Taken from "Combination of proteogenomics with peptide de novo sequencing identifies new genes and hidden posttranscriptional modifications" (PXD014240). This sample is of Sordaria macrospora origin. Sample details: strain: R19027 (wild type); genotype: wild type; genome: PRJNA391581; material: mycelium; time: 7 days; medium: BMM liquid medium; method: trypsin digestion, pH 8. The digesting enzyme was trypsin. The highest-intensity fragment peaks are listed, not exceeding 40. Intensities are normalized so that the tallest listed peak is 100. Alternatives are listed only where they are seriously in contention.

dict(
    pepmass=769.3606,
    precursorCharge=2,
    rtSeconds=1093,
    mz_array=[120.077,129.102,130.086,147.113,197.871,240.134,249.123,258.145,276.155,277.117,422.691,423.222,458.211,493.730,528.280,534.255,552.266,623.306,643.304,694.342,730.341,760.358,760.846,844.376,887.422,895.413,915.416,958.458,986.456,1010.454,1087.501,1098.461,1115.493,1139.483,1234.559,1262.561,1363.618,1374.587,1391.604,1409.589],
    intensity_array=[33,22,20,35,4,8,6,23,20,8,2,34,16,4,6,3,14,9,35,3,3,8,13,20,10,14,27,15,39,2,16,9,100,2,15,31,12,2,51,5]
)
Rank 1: RELEDSNAAEFEK (99%)
Calculated mass: 1536.7056 Da; Mass error: +0.7 ppm; Cleavages seen: 10 of 12; Taxon: Sordaria macrospora; Order not shown by the fragments: R1-L3
Fragment annotation: 147.113 y1, 276.155 y2, 423.222 y3, 552.266 y4, 623.306 y5, 694.342 y6, 895.413 y8, 1139.483 y10, 528.280 b4, 643.304 b5, 730.341 b6, 844.376 b7, 422.691 b7^2, 915.416 b8, 458.211 b8^2, 986.456 b9, 493.730 b9^2, 1115.493 b10, 1262.561 b11, 1391.604 b12, 129.102 y1-18, 130.086 y1-17, 258.145 y2-18, 534.255 y4-18, 1234.559 y11-18, 1098.461 b10-17, 1374.587 b12-17, 887.422 a8, 958.458 a9, 1087.501 a10, 1363.618 a12, 760.358 precursor-18^2, 760.846 precursor-17^2, 249.123 int. EF-28, 277.117 int. EF